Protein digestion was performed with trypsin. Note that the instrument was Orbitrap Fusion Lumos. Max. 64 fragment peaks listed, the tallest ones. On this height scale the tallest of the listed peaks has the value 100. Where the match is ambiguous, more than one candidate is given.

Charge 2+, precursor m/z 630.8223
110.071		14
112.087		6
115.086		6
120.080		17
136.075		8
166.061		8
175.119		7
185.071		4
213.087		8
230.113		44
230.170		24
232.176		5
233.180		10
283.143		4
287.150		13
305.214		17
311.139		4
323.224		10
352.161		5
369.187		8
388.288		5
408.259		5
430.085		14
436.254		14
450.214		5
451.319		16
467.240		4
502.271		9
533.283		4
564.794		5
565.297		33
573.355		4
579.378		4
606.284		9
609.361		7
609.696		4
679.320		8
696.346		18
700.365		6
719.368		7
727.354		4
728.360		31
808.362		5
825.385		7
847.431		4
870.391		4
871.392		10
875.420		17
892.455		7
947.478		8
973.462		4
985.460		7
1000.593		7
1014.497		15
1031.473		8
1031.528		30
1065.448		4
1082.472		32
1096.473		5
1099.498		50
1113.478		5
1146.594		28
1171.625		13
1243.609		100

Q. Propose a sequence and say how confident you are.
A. [+304.2071]-MEYFRPN
ID confidence: confident

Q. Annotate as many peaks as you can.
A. R-NH3 immonium = 112.087, F immonium = 120.080, Y immonium = 136.075, y2-NH3 = 213.087, y2 = 230.113, cleaved tag = 305.214, y3-NH3 = 369.187, a1 = 408.259, b1 = 436.254, internal-YFR = 467.240, y4 = 533.283, b6²⁺ = 564.794, b2 = 565.297, y5-NH3 = 679.320, y5 = 696.346, a3 = 700.365, b3 = 728.360, y6-NH3 = 808.362, y6 = 825.385, a4 = 847.431, b4 = 875.420, b5-NH3 = 1014.497, b5 = 1031.528

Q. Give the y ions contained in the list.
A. y2, y4, y5 and y6.

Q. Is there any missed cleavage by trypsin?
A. No site was missed.

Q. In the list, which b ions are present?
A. b1, b2, b3, b4, b5 and b6.